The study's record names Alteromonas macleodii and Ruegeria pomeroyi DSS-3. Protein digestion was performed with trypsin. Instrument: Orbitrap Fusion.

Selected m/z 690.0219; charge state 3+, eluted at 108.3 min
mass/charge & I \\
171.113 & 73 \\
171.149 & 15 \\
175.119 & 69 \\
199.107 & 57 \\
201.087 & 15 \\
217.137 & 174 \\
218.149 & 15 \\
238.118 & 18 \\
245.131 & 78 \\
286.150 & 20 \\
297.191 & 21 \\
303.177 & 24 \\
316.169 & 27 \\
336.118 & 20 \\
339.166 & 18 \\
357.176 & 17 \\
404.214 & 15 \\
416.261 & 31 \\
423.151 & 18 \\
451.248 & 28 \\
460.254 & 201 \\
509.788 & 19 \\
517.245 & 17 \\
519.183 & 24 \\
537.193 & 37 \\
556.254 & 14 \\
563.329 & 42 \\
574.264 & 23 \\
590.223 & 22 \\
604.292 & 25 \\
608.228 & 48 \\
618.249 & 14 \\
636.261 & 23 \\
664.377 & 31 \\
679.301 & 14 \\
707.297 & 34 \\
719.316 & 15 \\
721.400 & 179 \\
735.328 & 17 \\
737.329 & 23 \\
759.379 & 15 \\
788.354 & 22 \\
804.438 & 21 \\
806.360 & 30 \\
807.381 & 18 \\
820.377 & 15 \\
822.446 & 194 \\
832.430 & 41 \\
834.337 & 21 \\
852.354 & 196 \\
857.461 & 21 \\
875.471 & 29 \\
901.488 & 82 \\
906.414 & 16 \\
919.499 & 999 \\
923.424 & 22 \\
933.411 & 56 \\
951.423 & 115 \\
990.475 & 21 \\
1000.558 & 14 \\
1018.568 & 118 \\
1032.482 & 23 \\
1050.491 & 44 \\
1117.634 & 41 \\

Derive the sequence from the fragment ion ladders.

From precursor m/z 690.0219 and charge 3+, the neutral mass comes to 2067.044 Da.

Take water plus a proton (19.018) as the start and read the y series from the C-terminus:
y1 175.119: +156.101 = R
y2 303.177: +128.058 = Q
y3 416.261: +113.084 = L/I
y4 563.329: +147.068 = F
y5 664.377: +101.048 = T
y6 721.400: +57.023 = G
y7 822.446: +101.046 = T
y8 919.499: +97.053 = P
y9 1018.568: +99.069 = V
y10 1117.634: +99.066 = V
Interval from the last y ion to the full peptide (MH+): 950.42 = an unassigned stretch

b series, reading in from the N-terminus, initial value a proton (1.007):
b2 245.131: +244.124 = a gap that fits F + P, or L/I + M (order open)
b3 316.169: +71.038 = A
b ion 517.245: +201.076 = a gap that fits N + S (order open)
b ion 574.264: +57.019 = G
b ion 737.329: +163.065 = Y
b ion 852.354: +115.025 = D
b ion 951.423: +99.069 = V
b ion 1050.491: +99.068 = V

Partial sequence: [244.124]A[201.076]GYDVVVPTGTFLQR. L stands for leucine or isoleucine, which have the same mass.

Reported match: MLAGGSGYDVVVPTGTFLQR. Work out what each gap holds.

244.124: ML, 244.125 by calculation
201.076: GGS, 201.075 by calculation
Peptide mass: 2067.046 Da (calculated).

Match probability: 99%
Ion assignments: 175.119: y1 +R | 303.177: y2 +Q | 416.261: y3 +L | 563.329: y4 +F | 664.377: y5 +T | 721.400: y6 +G | 822.446: y7 +T | 919.499: y8 +P | 460.254: y8++ | 1018.568: y9 +V | 509.788: y9++ | 1117.634: y10 +V | 245.131: b2 +ML | 316.169: b3 +A | 517.245: b6 +GGS | 574.264: b7 +G | 737.329: b8 +Y | 852.354: b9 +D | 951.423: b10 +V | 1050.491: b11 +V | 286.150: y2-NH3 | 804.438: y7-H2O | 901.488: y8-H2O | 451.248: y8-H2O++ | 1000.558: y9-H2O | 556.254: b7-H2O | 719.316: b8-H2O | 834.337: b9-H2O | 933.411: b10-H2O | 1032.482: b11-H2O | 217.137: a2 | 923.424: a10 | 171.113: int. PT-CO | 199.107: int. PT | 336.118: int. GYD | 357.176: int. PTGT | 423.151: int. SGYD